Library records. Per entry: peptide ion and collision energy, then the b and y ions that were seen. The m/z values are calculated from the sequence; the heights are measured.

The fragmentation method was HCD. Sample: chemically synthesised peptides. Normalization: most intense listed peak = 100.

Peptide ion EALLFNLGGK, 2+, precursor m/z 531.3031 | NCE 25
147.113	2	y1
201.087	24	b2
204.134	4	y2
261.156	24	y3
314.171	19	b3
318.179	1	y6^2
374.240	9	y4
374.721	8	y7^2
427.255	3	b4
431.263	11	y8^2
466.782	1	y9^2
488.283	38	y5
574.324	1	b5
635.351	100	y6
688.366	1	b6
748.435	49	y7
801.451	1	b7
861.519	25	y8
932.556	2	y9

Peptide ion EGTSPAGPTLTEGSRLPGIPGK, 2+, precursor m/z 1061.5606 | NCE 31
147.113	7	y1
187.071	1	b2
204.134	10	y2
288.119	3	b3
301.187	100	y3
375.151	3	b4
414.271	2	y4
472.204	1	b5
543.241	2	b6
568.345	12	y6
600.262	3	b7
681.429	2	y7
761.933	1	y15^2
790.444	4	y16^2
798.363	1	b9
874.489	12	y18^2
911.471	3	b19^2
918.005	2	y19^2
981.584	6	y10
1110.627	5	y11
1211.674	8	y12
1324.758	2	y13
1522.859	6	y15
1554.776	2	b16
1579.880	4	y16
1650.917	2	y17
1747.970	2	y18
1821.934	3	b19

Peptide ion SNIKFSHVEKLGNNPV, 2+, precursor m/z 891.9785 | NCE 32
202.082	70	b2
215.139	100	y2
315.166	19	b3
329.182	11	y3
443.261	6	b4
585.817	6	b10^2
590.330	19	b5
642.359	7	b11^2
677.362	7	b6
727.891	13	b13^2
734.899	10	y13^2
741.425	13	y7
784.913	36	b14^2
814.421	12	b7
870.468	16	y8
913.489	19	b8
969.536	12	y9
1042.532	11	b9
1106.595	15	y10
1170.627	9	b10
1193.627	15	y11
1283.711	6	b11
1340.696	21	y12
1340.732	21	b12
1454.775	10	b13
1568.818	14	b14